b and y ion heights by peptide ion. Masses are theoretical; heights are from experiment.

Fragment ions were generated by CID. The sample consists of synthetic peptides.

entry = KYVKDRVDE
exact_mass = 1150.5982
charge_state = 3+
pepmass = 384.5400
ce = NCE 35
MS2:
1) 148.060/19 y1
2) 263.087/3 y2
3) 317.682/5 b5^2+
4) 430.727/16 y7^2+
5) 445.266/3 b7^2+
6) 502.780/27 b8^2+
7) 512.259/100 y8^2+
8) 518.257/8 y4
9) 633.284/5 y5
10) 761.379/3 y6

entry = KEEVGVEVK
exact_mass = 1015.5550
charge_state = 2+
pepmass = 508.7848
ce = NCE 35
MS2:
1) 147.113/6 y1
2) 243.632/4 b4^2+
3) 246.181/34 y2
4) 258.145/7 b2
5) 266.160/3 y5^2+
6) 272.142/1 b5^2+
7) 315.695/2 y6^2+
8) 321.676/1 b6^2+
9) 375.224/13 y3
10) 380.216/3 y7^2+
11) 386.198/2 b7^2+
12) 387.187/11 b3
13) 435.732/2 b8^2+
14) 474.292/11 y4
15) 486.256/29 b4
16) 531.314/36 y5
17) 543.277/43 b5
18) 630.382/29 y6
19) 642.346/16 b6
20) 759.425/47 y7
21) 771.388/50 b7
22) 870.457/47 b8
23) 888.467/100 y8

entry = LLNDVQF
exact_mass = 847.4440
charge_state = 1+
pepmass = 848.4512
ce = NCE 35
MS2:
1) 294.145/6 y2
2) 341.218/3 b3
3) 393.213/2 y3
4) 456.245/18 b4
5) 508.240/3 y4
6) 555.314/74 b5
7) 622.283/10 y5
8) 683.372/100 b6
9) 735.367/3 y6

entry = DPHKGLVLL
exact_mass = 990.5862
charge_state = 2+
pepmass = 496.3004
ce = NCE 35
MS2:
1) 245.186/4 y2
2) 324.677/3 b6^2+
3) 374.211/4 b7^2+
4) 390.261/43 y7^2+
5) 430.753/23 b8^2+
6) 438.787/100 y8^2+
7) 478.241/5 b4
8) 535.262/2 b5
9) 642.455/2 y6
10) 648.346/2 b6
11) 747.415/3 b7
12) 779.514/2 y7

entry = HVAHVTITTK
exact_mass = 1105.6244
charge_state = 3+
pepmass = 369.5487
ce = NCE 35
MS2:
1) 147.113/10 y1
2) 223.119/39 b4^2+
3) 237.135/12 b2
4) 248.160/5 y2
5) 272.653/38 b5^2+
6) 282.174/4 y5^2+
7) 308.172/7 b3
8) 323.177/44 b6^2+
9) 331.708/22 y6^2+
10) 349.208/24 y3
11) 379.719/6 b7^2+
12) 400.237/6 y7^2+
13) 430.243/9 b8^2+
14) 435.756/24 y8^2+
15) 445.231/100 b4
16) 462.292/55 y4
17) 480.767/9 b9^2+
18) 485.290/22 y9^2+
19) 544.299/5 b5
20) 563.340/91 y5
21) 645.347/4 b6
22) 662.408/17 y6
23) 758.431/1 b7

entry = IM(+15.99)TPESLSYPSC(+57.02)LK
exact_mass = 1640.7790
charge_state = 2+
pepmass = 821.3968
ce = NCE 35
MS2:
1) 261.127/12 b2
2) 362.174/23 b3
3) 420.228/2 y3
4) 507.260/3 y4
5) 588.270/3 b5
6) 604.312/98 y5
7) 640.813/9 y11^2+
8) 675.302/3 b6
9) 764.855/6 y13^2+
10) 767.376/28 y6
11) 788.386/11 b7
12) 854.408/49 y7
13) 875.418/5 b8
14) 967.492/12 y8
15) 1038.481/28 b9
16) 1054.524/14 y9
17) 1183.566/5 y10
18) 1280.619/100 y11
19) 1381.667/60 y12
20) 1382.597/20 b12
21) 1495.681/5 b13

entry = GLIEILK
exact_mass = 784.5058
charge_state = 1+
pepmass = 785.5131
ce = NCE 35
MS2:
1) 260.197/7 y2
2) 284.197/19 b3
3) 373.281/24 y3
4) 413.239/78 b4
5) 502.324/19 y4
6) 526.324/100 b5
7) 615.408/12 y5
8) 639.408/34 b6
9) 728.492/1 y6

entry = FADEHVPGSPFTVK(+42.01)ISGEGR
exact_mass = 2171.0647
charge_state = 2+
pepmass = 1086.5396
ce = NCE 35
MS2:
1) 505.237/1 y5
2) 600.241/8 b5
3) 618.321/2 y6
4) 699.310/39 b6
5) 737.388/1 y14^2+
6) 786.923/1 y15^2+
7) 788.426/3 y7
8) 853.384/4 b8
9) 855.452/2 y16^2+
10) 887.495/2 y8
11) 919.973/5 y17^2+
12) 940.416/3 b9
13) 977.487/1 y18^2+
14) 988.542/2 y9
15) 1232.663/9 y11
16) 1319.695/3 y12
17) 1376.717/2 y13
18) 1384.653/1 b13
19) 1473.770/100 y14
20) 1554.759/1 b14
21) 1572.838/5 y15
22) 1667.843/1 b15

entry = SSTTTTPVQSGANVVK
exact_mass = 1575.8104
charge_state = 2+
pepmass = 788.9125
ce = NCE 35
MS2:
1) 459.293/2 y4
2) 478.214/1 b5
3) 499.785/2 y10^2+
4) 550.309/2 y11^2+
5) 579.262/4 b6
6) 587.351/4 y6
7) 651.357/3 y13^2+
8) 674.383/10 y7
9) 701.880/5 y14^2+
10) 775.383/1 b8
11) 802.442/5 y8
12) 901.510/1 y9
13) 903.442/2 b9
14) 998.563/100 y10
15) 1099.611/23 y11
16) 1200.658/7 y12
17) 1301.706/2 y13
18) 1331.644/2 b14
19) 1430.712/2 b15